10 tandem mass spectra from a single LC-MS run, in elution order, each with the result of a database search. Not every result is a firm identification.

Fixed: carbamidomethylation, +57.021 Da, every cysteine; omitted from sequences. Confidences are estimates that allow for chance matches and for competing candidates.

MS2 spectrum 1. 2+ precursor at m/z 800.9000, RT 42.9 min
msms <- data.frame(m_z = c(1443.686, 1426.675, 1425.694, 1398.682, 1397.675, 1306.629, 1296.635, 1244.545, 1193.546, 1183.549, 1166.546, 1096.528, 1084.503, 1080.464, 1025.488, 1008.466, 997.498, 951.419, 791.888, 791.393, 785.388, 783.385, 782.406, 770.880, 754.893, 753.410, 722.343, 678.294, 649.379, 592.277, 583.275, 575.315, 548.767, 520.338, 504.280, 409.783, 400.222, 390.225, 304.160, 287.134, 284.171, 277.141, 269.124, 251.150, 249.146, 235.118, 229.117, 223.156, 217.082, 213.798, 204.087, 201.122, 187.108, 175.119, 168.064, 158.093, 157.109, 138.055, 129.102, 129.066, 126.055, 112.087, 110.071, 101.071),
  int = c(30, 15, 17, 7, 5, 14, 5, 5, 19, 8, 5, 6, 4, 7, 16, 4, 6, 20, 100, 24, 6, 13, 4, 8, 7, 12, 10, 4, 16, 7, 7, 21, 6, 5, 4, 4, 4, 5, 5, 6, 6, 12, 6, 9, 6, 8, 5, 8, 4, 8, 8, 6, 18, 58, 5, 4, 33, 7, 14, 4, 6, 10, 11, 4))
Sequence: RHIIESCEASLER with an M+1 precursor (0.99)
Mods: only the fixed ones | Observed mass: 1599.785 Da (M+1 peak) | Order not shown by the fragments: S6-E8
Peak assignments:
imm(H) 110.071
imm(R-NH3) 112.087
y1-H2O 157.109
y1-NH3 158.093
y1 175.119
internal-SL 201.122
internal-ES 217.082
internal-HI-CO 223.156
internal-HI 251.150
b2-NH3 277.141
y2-NH3 287.134
y2 304.160
b3-NH3 390.225
y3-NH3 400.222
y4 504.280
b4 520.338
b9++ 548.767
y5 575.315
b10-H2O++ 583.275
b10++ 592.277
b5 649.379
y12++ 722.343
parent-H2O++ 791.393
parent-NH3++ 791.888
y8 951.419
b8-NH3 1008.466
b8 1025.488
y9 1080.464
b9 1096.528
b10 1183.549
y10 1193.546
b11 1296.635
y11 1306.629
a12 1397.675
a12 13C 1398.682
b12 1425.694
y12-NH3 1426.675
y12 1443.686

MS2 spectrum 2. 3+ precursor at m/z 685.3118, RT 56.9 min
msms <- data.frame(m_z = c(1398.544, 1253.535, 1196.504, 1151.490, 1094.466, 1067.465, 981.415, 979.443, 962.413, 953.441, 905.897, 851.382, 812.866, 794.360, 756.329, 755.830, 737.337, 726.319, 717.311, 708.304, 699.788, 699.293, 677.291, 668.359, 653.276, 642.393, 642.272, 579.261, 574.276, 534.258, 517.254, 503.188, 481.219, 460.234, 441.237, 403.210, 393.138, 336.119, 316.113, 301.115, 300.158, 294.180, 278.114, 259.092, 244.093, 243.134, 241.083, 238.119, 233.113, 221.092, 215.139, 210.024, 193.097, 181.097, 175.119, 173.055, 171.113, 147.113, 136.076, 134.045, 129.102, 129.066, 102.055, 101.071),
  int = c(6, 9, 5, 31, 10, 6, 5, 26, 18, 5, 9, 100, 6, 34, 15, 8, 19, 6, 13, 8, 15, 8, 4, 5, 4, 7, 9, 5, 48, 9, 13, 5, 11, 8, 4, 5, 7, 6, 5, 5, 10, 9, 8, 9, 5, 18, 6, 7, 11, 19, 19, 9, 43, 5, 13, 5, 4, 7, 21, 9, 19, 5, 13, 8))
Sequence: IEGEIIDTDCDEKGQ[+0.9840]SSR with an M+1 precursor (0.45); else IEGEIIDTDCDEKGQSSR with an M+2 precursor (0.30)
Observed mass: 2052.914 Da (M+1 peak)
Peak assignments under the best match:
imm(E) 102.055
y1 175.119
a2 215.139
b2 243.134
b3 300.158
y11++ 642.272
y12++ 699.788
y13++ 756.329
y14++ 812.866
y16++ 905.897
y9 1067.465
y12 1398.544

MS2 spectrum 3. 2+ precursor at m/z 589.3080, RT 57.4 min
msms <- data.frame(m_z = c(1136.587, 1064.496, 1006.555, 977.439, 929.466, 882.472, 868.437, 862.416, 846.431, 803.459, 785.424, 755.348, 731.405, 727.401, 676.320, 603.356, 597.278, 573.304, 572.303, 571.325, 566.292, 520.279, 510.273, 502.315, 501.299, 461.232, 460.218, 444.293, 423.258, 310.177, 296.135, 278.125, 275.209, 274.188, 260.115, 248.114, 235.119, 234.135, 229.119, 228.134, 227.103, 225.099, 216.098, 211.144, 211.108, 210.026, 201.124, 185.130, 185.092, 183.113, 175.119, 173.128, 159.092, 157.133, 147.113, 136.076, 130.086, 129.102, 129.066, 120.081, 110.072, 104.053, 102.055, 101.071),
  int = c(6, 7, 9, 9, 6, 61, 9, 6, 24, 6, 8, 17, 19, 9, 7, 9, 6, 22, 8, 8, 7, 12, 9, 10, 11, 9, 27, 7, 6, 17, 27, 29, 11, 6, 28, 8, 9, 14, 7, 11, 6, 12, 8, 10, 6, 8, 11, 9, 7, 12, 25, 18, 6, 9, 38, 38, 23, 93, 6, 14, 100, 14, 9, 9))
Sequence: ASHPSFQLYK (0.90)
Mods: none | Precursor mass error: +7.4 ppm | Protein: Peptidase C1A papain C-terminal domain-containing protein (DPMN_033259, A0A9D4M5E5) | Residues: 124-133 | Observed mass: 1176.601 Da | Peptide ends: one end was not made by the enzyme | Order not shown by the fragments: A1-S2, S5-Q7
Peak assignments:
imm(Q) 101.071
imm(H) 110.072
imm(F) 120.081
y1-H2O 129.102
y1-NH3 130.086
imm(Y) 136.076
y1 147.113
b3-H2O 278.125
b3 296.135
y2 310.177
y3 423.258
internal-PSFQ 460.218
y8++ 510.273
internal-PSFQL 573.304
b7 755.348
y6 785.424
b8 868.437
y7 882.472

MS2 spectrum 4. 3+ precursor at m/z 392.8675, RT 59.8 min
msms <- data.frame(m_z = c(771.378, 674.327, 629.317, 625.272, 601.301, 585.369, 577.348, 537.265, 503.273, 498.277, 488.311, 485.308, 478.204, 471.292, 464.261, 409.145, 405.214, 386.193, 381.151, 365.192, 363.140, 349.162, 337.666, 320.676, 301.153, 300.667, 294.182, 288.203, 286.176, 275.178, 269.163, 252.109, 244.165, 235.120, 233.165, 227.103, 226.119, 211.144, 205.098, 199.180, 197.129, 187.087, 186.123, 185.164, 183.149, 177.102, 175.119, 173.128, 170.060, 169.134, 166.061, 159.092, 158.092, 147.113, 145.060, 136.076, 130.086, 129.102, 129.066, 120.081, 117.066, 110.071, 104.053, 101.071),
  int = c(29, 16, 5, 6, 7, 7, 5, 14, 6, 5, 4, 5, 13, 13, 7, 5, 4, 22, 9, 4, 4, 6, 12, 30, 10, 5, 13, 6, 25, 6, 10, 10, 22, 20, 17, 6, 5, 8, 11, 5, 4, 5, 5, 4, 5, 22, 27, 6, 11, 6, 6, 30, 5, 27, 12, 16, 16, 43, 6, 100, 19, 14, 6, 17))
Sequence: SGFIPHNEFK with an M+1 precursor (0.99)
Mods: none | Observed mass: 1175.581 Da (M+1 peak) | Order not shown by the fragments: S1-G2, F3-I4, N7-E8
Peak assignments:
imm(H) 110.071
a2 117.066
imm(F) 120.081
y1-H2O 129.102
y1-NH3 130.086
b2 145.060
y1 147.113
y2 294.182
y5++ 337.666
internal-PHN 349.162
internal-HNE-H2O 363.140
internal-HNE 381.151
y6++ 386.193
b4 405.214
internal-PHNE 478.204
y4 537.265
internal-PHNEF 625.272
y5 674.327
y6 771.378

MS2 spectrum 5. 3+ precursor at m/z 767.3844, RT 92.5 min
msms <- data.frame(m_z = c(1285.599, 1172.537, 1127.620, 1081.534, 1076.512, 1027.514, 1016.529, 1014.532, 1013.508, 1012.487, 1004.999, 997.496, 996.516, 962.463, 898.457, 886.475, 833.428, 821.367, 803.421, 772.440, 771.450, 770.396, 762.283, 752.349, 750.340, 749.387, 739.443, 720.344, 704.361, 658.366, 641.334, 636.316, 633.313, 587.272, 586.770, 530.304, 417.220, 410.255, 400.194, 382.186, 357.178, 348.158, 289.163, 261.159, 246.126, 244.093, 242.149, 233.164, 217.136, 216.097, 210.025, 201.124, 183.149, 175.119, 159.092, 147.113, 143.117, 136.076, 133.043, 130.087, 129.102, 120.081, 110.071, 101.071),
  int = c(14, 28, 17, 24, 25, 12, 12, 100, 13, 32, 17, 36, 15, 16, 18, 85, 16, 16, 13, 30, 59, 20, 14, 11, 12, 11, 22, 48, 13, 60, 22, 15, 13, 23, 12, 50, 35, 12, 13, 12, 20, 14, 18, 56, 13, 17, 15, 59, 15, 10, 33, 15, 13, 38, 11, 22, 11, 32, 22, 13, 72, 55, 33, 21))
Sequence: LFIMHQQNCIQDLQIQNR with an M+1 precursor (0.99)
Mods: only the fixed ones | Protein: Uncharacterized protein (DPMN_007838, A0A9D4MX86) | Residues: 525-542 | Observed mass: 2299.131 Da (M+1 peak) | Order not shown by the fragments: L1-F2, I3-Q6
Peak assignments:
imm(Q) 101.071
imm(H) 110.071
imm(F) 120.081
imm(C(cam)) 133.043
y1 175.119
internal-QD-CO 216.097
a2 233.164
internal-IQ 242.149
internal-QD 244.093
b2 261.159
y2 289.163
internal-IQD 357.178
y3-NH3 400.194
y3 417.220
y4 530.304
b9++ 586.770
b9++ 13C 587.272
y5-NH3 641.334
y5 658.366
b6 770.396
y6 771.450
y7 886.475
b7 898.457
y8-H2O 996.516
y8-NH3 997.496
b8 1012.487
y8 1014.532
y9 1127.620
b9 1172.537
b10 1285.599

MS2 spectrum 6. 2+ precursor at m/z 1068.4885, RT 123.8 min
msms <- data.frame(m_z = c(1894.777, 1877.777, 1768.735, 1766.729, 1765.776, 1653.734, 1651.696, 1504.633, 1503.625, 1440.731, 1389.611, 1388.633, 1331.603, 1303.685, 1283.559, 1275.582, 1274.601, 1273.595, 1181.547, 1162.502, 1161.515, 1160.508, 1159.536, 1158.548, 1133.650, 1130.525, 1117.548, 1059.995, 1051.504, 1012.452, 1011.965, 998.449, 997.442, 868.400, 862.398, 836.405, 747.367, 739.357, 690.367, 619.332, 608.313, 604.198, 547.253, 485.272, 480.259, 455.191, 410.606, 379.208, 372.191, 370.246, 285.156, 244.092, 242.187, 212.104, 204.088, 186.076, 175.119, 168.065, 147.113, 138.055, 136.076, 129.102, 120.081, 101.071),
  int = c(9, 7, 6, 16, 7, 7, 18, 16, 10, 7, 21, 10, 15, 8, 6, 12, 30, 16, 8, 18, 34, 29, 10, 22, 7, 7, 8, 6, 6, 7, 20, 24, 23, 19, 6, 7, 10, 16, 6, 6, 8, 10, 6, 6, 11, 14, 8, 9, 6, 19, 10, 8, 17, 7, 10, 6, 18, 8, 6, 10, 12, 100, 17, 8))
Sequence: IKQDFDDLYEEMQTGFR with an M+1 precursor (0.99)
Mods: none | Protein: H(+)-transporting two-sector ATPase (DPMN_076051, A0A9D3YIE1) | Residues: 602-618 | Observed mass: 2134.962 Da (M+1 peak) | Order not shown by the fragments: I1-K2, F5-D6, G15-F16
Peak assignments:
imm(Q) 101.071
imm(F) 120.081
imm(Y) 136.076
y1 175.119
b2 242.187
b3 370.246
internal-KQD 372.191
y3 379.208
y4 480.259
b4 485.272
y5 608.313
y6 739.357
b6 747.367
b7 862.398
y7 868.400
y8 997.442
y8 13C 998.449
y9 1160.508
y9 13C 1161.515
y10 1273.595
y10 13C 1274.601
y11 1388.633

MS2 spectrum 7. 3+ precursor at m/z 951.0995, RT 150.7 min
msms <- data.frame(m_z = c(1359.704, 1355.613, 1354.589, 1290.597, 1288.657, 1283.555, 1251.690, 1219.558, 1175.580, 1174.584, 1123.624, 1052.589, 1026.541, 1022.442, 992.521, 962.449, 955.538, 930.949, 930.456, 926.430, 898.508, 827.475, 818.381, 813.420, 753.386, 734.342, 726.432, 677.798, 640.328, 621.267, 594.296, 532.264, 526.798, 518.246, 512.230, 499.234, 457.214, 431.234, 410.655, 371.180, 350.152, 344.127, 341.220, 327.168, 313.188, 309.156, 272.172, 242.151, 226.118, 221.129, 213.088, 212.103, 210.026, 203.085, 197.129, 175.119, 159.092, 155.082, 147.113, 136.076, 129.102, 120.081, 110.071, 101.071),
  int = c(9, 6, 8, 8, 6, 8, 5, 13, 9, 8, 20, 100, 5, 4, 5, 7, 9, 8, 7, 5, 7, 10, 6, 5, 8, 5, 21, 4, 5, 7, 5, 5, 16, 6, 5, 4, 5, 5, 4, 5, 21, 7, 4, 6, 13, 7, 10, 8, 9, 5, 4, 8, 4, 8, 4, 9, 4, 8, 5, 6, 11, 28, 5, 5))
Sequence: FTGPGGFFDPDMILAGGFGM[+15.9949]SHYQQR with an M+2 precursor (0.90)
Mods: oxidation on M20 | Protein: Alpha-galactosidase (DPMN_115465, A0A9D4QSY0) | Residues: 248-273 | Observed mass: 2850.277 Da (M+2 peak) | Order not shown by the fragments: F1-D9, P10-I13, G16-F18, G19-M20, S21-H22
Peak assignments:
imm(Q) 101.071
imm(H) 110.071
imm(F) 120.081
imm(Y) 136.076
y1 175.119
a2 221.129
y3 431.234
y4 594.296
y12++ 677.798
y13++ 734.342
y6 818.381
y17++ 962.449
y8 1022.442
y11-CH4SO 1219.558
y11 1283.555
y12-CH4SO 1290.597
y12 1354.589

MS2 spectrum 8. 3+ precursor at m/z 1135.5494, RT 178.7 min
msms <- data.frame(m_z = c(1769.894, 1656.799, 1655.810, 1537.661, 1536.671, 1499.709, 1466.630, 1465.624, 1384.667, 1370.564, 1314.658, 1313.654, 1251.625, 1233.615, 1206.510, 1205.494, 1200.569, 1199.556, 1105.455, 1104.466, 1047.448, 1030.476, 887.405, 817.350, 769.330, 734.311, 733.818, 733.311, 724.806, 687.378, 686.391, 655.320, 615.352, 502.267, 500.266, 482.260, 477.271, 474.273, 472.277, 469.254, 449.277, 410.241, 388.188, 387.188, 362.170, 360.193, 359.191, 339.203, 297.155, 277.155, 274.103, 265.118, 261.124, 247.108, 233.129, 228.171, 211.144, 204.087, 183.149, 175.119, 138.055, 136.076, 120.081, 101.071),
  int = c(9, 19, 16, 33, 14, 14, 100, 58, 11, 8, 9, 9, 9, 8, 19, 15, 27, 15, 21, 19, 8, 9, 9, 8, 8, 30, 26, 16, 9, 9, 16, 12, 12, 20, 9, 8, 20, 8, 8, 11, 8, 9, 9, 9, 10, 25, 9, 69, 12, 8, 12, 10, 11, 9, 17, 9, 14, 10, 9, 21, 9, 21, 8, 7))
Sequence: YTIVVSATASDAAPLQYLAP[+15.9949]YSGCTMGEFFR with an M+2 precursor (0.85); else YTIVVSATASDAAP[+15.9949]LQYLAPYSGCTMGEFFR with an M+2 precursor (0.05)
Mods: oxidation on P20 | Protein: ATPase F1/V1/A1 complex alpha/beta subunit nucleotide-binding domain-containing protein (DPMN_112921, A0A9D4QRC8) | Residues: 3-33 | Observed mass: 3403.626 Da (M+2 peak) | Order not shown by the fragments: Y1-T2, I3-V4, V5-A19, P20-S22, T25-M26, G27-E28
Peak assignments under the best match:
imm(Q) 101.071
imm(F) 120.081
imm(Y) 136.076
y1 175.119
b2-H2O 247.108
b2 265.118
internal-ASD 274.103
internal-PLQ 339.203
internal-VSAT 359.191
b3-H2O 360.193
internal-APLQ 410.241
a4 449.277
y3 469.254
b4 477.271
internal-PLQY 502.267
internal-PLQYL 615.352
y5 655.320
internal-PLQYLA 686.391
y12++ 734.311
y6-NH3 769.330
y14-H2O++ 817.350
y7 887.405
y8 1047.448
y9 1104.466

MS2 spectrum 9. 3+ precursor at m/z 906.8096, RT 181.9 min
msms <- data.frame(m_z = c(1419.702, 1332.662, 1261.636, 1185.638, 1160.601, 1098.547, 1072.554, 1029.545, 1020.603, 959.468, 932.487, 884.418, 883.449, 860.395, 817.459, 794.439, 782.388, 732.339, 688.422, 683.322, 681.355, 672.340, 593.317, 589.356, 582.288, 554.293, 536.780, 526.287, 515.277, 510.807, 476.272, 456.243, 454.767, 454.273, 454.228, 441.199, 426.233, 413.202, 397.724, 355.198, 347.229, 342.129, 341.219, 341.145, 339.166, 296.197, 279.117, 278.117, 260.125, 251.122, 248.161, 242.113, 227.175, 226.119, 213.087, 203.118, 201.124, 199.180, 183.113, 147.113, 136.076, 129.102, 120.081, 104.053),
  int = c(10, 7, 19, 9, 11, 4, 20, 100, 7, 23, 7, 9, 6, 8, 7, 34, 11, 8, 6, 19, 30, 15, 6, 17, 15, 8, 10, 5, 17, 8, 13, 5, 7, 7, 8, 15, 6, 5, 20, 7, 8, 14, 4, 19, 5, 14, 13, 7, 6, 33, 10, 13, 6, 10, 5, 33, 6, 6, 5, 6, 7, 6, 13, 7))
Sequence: FMPQDIQVILLSATMPDEVLEVTK with an M+1 precursor (0.99)
Mods: none | Protein: RNA helicase (DPMN_140832, A0A9D4G8B3) | Residues: 205-228 | Observed mass: 2717.407 Da (M+1 peak) | Order not shown by the fragments: F1-M2, P3-I6
Peak assignments:
imm(M) 104.053
imm(F) 120.081
y1-H2O 129.102
y1 147.113
internal-LS-H2O 183.113
internal-IL-CO 199.180
internal-LS 201.124
internal-PD 213.087
internal-PQ 226.119
internal-IL 227.175
internal-SAT-H2O 242.113
y2 248.161
a2 251.122
internal-SAT 260.125
b2 279.117
internal-PQD 341.145
internal-IQV 341.219
internal-PDE 342.129
y3 347.229
internal-PDEV 441.199
internal-PQDI 454.228
internal-DIQV 456.243
y4 476.272
y9++ 515.277
internal-PQDIQ 582.288
y5 589.356
internal-PQDIQV 681.355
internal-PDEVLE 683.322
y6 688.422
b6 732.339
y7 817.459
b7 860.395
y8 932.487
b8 959.468
y9 1029.545
b9 1072.554
y10 1160.601
b10 1185.638
y11 1261.636
y12 1332.662
y13 1419.702

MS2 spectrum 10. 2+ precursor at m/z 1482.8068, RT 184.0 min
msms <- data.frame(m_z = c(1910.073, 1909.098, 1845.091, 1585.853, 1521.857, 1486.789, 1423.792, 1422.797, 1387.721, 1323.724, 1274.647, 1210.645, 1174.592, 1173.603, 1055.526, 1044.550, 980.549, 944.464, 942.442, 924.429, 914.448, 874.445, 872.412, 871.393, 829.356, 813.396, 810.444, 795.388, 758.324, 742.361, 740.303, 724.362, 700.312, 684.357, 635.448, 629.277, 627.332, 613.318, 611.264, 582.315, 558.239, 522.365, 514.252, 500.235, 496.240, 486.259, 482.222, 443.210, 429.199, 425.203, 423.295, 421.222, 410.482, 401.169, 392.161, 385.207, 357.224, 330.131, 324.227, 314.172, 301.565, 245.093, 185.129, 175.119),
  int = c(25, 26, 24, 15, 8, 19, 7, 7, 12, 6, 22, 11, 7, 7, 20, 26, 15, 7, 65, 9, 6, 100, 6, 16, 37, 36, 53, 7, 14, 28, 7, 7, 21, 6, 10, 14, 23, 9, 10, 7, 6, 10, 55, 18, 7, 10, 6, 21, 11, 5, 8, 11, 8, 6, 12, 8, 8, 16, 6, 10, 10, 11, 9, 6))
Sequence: AIEEAIDAEIPLIVVITEGIPQQDMVR with an M+2 precursor (0.85)
Mods: none | Protein: Succinate--CoA ligase [ADP/GDP-forming] subunit alpha, mitochondrial (DPMN_165369, A0A9D4IWB7) | Residues: 107-133 | Observed mass: 2963.599 Da (M+2 peak) | Order not shown by the fragments: A1-I2, P11-V26
Peak assignments:
y1 175.119
b2 185.129
b3 314.172
internal-IPL 324.227
internal-EEA 330.131
internal-PLIV 423.295
b4-H2O 425.203
internal-EAID 429.199
b4 443.210
a5 486.259
b5-H2O 496.240
b5 514.252
internal-PLIVV 522.365
b6 627.332
internal-PLIVVI 635.448
b7-H2O 724.362
b7 742.361
b8-H2O 795.388
b8 813.396
a9 914.448
b9-H2O 924.429
b9 942.442
b10 1055.526

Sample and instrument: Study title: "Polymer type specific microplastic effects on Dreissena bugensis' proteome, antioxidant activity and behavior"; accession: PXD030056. Sample species: Dreissena rostriformis bugensis. Experimental condition: material: digestive gland. Proteolysis was carried out with trypsin. Mass spectrometer used: Q Exactive HF-X.